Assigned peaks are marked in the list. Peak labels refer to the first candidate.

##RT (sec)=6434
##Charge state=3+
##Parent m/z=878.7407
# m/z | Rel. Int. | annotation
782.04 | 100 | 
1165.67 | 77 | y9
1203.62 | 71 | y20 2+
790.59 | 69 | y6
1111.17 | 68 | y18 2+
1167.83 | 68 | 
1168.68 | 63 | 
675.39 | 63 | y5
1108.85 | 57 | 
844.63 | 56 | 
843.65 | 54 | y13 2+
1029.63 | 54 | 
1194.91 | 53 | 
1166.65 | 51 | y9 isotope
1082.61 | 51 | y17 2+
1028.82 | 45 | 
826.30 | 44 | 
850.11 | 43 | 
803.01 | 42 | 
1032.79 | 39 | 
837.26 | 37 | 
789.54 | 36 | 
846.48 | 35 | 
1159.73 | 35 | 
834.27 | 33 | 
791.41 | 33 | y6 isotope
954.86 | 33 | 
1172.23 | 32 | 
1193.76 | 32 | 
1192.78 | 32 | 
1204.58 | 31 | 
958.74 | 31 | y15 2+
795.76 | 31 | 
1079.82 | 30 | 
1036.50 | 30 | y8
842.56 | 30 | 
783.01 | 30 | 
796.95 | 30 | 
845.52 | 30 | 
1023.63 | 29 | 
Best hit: DLANGTFTEQEIQEFVDHFIMK with a sodium ion in place of a proton (+21.982 Da); the site is not settled
Confidence in the match: 40%
Alternatives: other - 60%
Neutral mass: 2633.200 Da

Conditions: Experimental condition: organism: Mus musculus gut microbiota; material: stool; treatment: 15N-labelled diet; mixture: labelled sample plus unlabelled day 0 reference. Protein digestion was performed with trypsin. The spectra come from LTQ Orbitrap Elite, and fragmentation was by CID. Fragments were measured at unit resolution, so match them within 0.5 m/z.